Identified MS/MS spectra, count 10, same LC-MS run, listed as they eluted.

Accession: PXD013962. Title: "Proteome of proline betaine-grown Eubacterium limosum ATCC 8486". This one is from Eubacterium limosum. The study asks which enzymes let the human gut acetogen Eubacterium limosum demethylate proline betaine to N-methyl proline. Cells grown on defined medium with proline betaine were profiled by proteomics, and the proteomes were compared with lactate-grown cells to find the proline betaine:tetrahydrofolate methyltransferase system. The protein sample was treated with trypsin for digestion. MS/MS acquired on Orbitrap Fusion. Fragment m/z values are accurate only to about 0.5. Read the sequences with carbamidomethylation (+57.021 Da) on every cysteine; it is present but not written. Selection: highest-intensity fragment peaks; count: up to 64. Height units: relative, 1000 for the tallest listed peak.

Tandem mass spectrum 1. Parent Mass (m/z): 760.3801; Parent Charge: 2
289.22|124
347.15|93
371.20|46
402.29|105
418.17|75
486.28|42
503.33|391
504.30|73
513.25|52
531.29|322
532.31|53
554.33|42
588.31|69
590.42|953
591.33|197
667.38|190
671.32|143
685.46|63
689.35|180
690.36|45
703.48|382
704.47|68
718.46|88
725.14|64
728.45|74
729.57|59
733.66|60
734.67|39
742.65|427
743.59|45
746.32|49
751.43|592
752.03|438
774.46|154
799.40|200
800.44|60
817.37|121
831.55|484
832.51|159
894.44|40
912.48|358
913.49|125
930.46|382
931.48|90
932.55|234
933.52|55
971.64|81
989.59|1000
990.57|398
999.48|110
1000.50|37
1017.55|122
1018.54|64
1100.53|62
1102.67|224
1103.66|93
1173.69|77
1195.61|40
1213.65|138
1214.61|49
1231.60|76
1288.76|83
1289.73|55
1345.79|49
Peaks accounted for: y2 289.22, y3 402.29, y4 503.33, y5 590.42, y6 703.48, y7 774.46, y8 831.55, y9 932.55, y10 989.59, y11 1102.67, y12 1173.69, y13 1288.76, y14++ 725.14, b3 347.15, b4 418.17, b5 531.29, b6 588.31, b7 689.35, b8 746.32, b9 817.37, b10 930.46, b11 1017.55, b13 1231.60, b14 1345.79, y6-H2O 685.46, y10-H2O 971.64, b5-H2O 513.25, b7-H2O 671.32, b8-H2O 728.45, b9-H2O 799.40, b10-H2O 912.48, b11-H2O 999.48, b12-H2O 1100.53, b13-H2O 1213.65, prec-H2O++ 751.43, y4 iso1 504.30, b5 iso1 532.31, y5 iso1 591.33, b7 iso1 690.36, y6 iso1 704.47, b9-H2O iso1 800.44, y8 iso1 832.51, b10-H2O iso1 913.49, b10 iso1 931.48, y9 iso1 933.52, y10 iso1 990.57, b11 iso1 1018.54, y11 iso1 1103.66, b13-H2O iso1 1214.61, y13 iso1 1289.73
Plausible peptides: {"ACDALGTGAISTINR": 0.99}
Matched intensity: 85%
Bond coverage: 14 of 14
Order taken from the database: none

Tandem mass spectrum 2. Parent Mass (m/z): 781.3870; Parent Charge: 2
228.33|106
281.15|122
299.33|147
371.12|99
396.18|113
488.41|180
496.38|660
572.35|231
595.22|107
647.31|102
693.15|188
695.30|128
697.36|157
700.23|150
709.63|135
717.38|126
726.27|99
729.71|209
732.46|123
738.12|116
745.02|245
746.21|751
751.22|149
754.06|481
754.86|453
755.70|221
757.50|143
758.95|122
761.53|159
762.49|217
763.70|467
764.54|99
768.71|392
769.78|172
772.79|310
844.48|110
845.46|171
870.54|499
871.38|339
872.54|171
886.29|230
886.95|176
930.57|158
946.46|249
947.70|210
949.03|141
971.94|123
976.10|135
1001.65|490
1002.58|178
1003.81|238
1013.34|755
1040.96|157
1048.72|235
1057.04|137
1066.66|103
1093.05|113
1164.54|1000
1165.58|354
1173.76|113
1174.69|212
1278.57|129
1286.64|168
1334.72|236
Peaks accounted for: y4 496.38, y8 870.54, y9 1001.65, y10 1164.54, y12 1334.72, b2 228.33, b3 299.33, b10 1066.66, b7-H2O 761.53, b7-NH3 762.49, prec-H2O++ 772.79, y8 iso1 871.38, y9 iso1 1002.58, y10 iso1 1165.58
Plausible peptides: {"LNAVYMSSTVTYGR": 0.99}
Matched intensity: 32%
Bond coverage: 6 of 13
Order taken from the database: L1-N2, S7-V10, T11-R14

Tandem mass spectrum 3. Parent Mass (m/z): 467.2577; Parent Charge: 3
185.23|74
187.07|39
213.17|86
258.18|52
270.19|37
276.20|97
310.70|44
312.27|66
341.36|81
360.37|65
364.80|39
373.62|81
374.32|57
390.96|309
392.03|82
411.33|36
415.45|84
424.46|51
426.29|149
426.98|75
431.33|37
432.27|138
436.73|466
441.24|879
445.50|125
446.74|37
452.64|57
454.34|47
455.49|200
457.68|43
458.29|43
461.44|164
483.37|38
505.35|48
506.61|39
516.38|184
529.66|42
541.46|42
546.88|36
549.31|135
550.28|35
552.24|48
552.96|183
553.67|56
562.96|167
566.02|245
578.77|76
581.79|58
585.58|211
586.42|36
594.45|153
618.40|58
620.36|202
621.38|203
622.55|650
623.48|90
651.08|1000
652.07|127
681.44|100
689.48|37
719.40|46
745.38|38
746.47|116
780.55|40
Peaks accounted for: y2 276.20, y3 390.96, y9++ 516.38, y10++ 566.02, y11++ 622.55, y11+++ 415.45, y12++ 651.08, b3 270.19, b10++ 505.35, b11++ 562.96, y2-H2O 258.18, prec-H2O+++ 461.44, y3 iso1 392.03
Plausible peptides: {"VGLVVHGLSFDEK": 0.98}
Matched intensity: 37%
Bond coverage: 6 of 12
From protein: Protein translocase subunit SecA (secA, A0ABT5UN56)
Order taken from the database: V5-F10, E12-K13

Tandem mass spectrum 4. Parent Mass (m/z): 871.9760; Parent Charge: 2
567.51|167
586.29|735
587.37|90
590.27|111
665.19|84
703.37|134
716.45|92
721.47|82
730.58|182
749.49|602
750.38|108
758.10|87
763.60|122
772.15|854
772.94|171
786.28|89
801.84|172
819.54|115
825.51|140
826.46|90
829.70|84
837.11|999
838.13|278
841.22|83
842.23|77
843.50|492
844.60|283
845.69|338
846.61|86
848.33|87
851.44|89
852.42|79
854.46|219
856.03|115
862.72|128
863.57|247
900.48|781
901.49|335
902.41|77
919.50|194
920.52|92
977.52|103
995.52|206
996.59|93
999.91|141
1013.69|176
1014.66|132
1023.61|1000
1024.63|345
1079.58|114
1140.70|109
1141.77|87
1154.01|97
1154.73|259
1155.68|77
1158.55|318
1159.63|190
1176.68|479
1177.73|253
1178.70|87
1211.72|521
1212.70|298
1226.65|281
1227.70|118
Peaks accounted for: y8 900.48, y9 1013.69, y10 1176.68, y14++ 772.15, b6 567.51, b7 730.58, b8 843.50, b8-H2O 825.51, b10-H2O 1023.61, b8-H2O iso1 826.46, b8 iso1 844.60, y8 iso1 901.49, y9 iso1 1014.66, b10-H2O iso1 1024.63, y10 iso1 1177.73
Plausible peptides: {"LSPIGVYIPTENNVAR": 0.90}
Matched intensity: 38%
Bond coverage: 4 of 15
Order taken from the database: L1-S2, P3-V6, P9-R16

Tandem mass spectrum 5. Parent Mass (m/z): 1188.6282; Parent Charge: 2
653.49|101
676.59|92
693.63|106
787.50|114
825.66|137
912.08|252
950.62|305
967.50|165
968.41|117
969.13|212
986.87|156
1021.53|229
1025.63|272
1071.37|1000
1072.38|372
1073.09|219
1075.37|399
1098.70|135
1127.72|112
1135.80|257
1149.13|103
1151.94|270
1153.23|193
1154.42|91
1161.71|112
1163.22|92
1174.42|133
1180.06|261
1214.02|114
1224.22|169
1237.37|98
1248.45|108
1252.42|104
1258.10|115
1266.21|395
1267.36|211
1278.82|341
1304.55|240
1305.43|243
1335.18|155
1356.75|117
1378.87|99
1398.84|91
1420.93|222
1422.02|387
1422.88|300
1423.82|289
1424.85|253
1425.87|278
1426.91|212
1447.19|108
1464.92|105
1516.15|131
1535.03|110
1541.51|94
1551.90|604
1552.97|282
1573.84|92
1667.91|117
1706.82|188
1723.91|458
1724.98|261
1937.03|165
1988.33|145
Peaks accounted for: y7 787.50, y8 950.62, y9 1021.53, y11 1278.82, y13 1464.92, y14 1551.90, y16 1723.91, y17++ 912.08, y18 1937.03, y18++ 969.13, y19++ 1025.63, y20++ 1075.37, b6 653.49, b8 825.66, b11 1098.70, y16-NH3 1706.82, b7-NH3 693.63, y14 iso1 1552.97, y16 iso1 1724.98
Plausible peptides: {"NLVLNVGDSSVKEAYNNAVTIR": 0.99}
Matched intensity: 35%
Bond coverage: 11 of 21
Order taken from the database: N1-L2, G7-D8, S10-V11, K12-E13, N16-R22

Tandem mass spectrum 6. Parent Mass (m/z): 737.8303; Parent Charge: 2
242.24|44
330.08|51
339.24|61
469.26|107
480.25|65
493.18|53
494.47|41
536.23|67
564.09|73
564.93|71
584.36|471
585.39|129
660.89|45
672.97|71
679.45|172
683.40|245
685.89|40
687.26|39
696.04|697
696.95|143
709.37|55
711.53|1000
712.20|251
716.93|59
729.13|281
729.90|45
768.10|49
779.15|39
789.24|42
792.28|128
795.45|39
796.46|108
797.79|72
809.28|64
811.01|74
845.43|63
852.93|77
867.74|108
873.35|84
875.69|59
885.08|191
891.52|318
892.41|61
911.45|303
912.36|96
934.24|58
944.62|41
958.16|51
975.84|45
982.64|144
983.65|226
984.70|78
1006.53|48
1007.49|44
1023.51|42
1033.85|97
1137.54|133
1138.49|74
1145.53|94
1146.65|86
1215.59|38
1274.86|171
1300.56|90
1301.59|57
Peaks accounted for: y3 469.26, y4 584.36, y5 683.40, y6 796.46, y7 911.45, y8 982.64, y9 1145.53, b3 330.08, b4 493.18, b6 679.45, b7 792.28, b8 891.52, b9 1006.53, b10 1137.54, b11 1300.56, a5 536.23, prec-H2O++ 729.13, y4 iso1 585.39, b8 iso1 892.41, y7 iso1 912.36, b10 iso1 1138.49, y9 iso1 1146.65, b11 iso1 1301.59
Plausible peptides: {"AEEYADLVDMYR": 0.99}
Matched intensity: 42%
Bond coverage: 9 of 11
From protein: Glutamyl-tRNA(Gln) amidotransferase subunit A (gatA, A0AAC9QVC8)
Order taken from the database: A1-E3

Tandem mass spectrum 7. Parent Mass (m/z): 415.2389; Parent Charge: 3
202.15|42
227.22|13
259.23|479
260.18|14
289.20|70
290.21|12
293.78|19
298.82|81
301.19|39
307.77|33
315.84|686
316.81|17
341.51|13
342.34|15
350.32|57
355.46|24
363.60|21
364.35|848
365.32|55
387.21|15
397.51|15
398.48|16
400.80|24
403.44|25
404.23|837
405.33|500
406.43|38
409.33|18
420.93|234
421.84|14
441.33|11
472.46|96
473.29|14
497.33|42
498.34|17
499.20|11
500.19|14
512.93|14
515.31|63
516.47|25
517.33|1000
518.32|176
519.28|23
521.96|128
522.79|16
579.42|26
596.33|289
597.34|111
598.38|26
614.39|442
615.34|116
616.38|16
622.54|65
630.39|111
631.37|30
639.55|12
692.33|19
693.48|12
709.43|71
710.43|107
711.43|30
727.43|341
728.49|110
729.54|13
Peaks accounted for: y2 289.20, y3 404.23, y4 517.33, y4++ 259.23, y5 630.39, y5++ 315.84, y8++ 472.46, y9++ 521.96, b2 202.15, b3 301.19, b5 515.31, b6 614.39, b7 727.43, b7++ 364.35, b8++ 420.93, b5-H2O 497.33, b6-H2O 596.33, b6-H2O++ 298.82, b7-H2O 709.43, b7-NH3 710.43, b5-H2O iso1 498.34, b5 iso1 516.47, y4 iso1 518.32, b6-H2O iso1 597.34, b6 iso1 615.34, y5 iso1 631.37, b7 iso1 728.49
Plausible peptides: {"SNVLTVILDNR": 0.99}
Matched intensity: 84%
Bond coverage: 7 of 10
Order taken from the database: S1-N2, L4-T5, N10-R11

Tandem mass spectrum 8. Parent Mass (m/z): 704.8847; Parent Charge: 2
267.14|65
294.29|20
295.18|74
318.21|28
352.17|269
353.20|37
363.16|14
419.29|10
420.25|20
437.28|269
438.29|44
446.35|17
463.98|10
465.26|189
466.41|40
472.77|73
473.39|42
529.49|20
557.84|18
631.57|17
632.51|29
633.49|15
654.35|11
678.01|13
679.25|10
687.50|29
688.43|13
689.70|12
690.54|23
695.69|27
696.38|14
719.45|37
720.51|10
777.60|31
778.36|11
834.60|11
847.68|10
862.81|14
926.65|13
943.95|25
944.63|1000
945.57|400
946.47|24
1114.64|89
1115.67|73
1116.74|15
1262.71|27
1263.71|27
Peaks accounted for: y2 294.29, y5 632.51, y6 719.45, y8 944.63, y8++ 472.77, y10 1114.64, b2 295.18, b3 352.17, b4 465.26, b6 690.54, b7 777.60, b10 1115.67, b11 1262.71, a2 267.14, a4 437.28, b3 iso1 353.20, b4 iso1 466.41, y5 iso1 633.49, y6 iso1 720.51, y8 iso1 945.57, b10 iso1 1116.74, b11 iso1 1263.71
Plausible peptides: {"FFGLPQSPQLFK": 0.99}
Matched intensity: 85%
Bond coverage: 7 of 11
From protein: Aspartate--tRNA ligase (aspS, A0AAC9QTV8)
Order taken from the database: P5-Q6, P8-L10

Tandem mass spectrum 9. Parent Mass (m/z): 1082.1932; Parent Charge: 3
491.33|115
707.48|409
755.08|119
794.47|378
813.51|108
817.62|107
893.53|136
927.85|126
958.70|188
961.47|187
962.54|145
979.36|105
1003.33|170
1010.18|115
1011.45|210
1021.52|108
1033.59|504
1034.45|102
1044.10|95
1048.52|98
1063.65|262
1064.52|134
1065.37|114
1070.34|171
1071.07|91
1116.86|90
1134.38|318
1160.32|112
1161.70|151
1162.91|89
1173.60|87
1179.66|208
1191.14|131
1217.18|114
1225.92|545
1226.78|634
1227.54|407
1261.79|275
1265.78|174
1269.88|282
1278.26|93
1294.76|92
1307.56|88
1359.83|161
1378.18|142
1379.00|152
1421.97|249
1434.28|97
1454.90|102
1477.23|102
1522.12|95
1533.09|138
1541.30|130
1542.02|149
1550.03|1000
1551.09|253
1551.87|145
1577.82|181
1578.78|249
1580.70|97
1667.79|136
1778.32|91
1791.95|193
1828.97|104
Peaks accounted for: y5 491.33, y7 707.48, y8 794.47, y9 893.53, y10 1021.52, y16 1667.79, y20++ 1033.59, b11 1179.66, b15 1577.82, b17 1791.95, b24++ 1269.88, b30++ 1550.03, b9-H2O 961.47, b10-H2O 1048.52, b11-H2O 1161.70, b23-H2O++ 1217.18, b23++ or y12 1225.92
Plausible peptides: {"SISAIDNFMSINNAVDVDLFGQVSSESSGIK": 0.90}
Matched intensity: 39%
Bond coverage: 9 of 30
Order taken from the database: S1-I11, N12-V15, D16-V17, D18-G21, S25-E26, S27-I30

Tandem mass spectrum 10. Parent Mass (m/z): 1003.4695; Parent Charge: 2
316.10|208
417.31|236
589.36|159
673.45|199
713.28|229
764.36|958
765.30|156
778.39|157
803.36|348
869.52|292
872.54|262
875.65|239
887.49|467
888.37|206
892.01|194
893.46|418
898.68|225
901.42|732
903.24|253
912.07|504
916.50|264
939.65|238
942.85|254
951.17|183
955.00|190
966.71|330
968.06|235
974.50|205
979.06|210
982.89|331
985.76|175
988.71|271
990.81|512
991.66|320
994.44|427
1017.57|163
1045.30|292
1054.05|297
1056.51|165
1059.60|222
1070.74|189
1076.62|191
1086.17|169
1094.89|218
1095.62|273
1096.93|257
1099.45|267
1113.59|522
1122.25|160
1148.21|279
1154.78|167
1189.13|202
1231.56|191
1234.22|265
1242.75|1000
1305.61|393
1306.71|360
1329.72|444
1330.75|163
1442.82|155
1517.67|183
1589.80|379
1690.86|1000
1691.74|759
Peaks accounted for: y3 316.10, y4 417.31, y7 764.36, y8 893.46, y12 1305.61, y14 1517.67, b8 887.49, b10 1113.59, b11 1242.75, b12 1329.72, b14 1589.80, b15 1690.86, b8-H2O 869.52, b10-H2O 1095.62, b13-H2O 1442.82, a6 673.45, prec-H2O++ 994.44, y7 iso1 765.30, b8 iso1 888.37, y12 iso1 1306.71, b12 iso1 1330.75, b15 iso1 1691.74
Plausible peptides: {"ELDMLVDAILESMETPEA": 0.90}
Matched intensity: 46%
Bond coverage: 8 of 17
From protein: FprA family A-type flavoprotein (B2M23_14785, A0AAC9QWE3)
Order taken from the database: E1-M4, L5-V6, D7-A8, M13-E14, P16-A18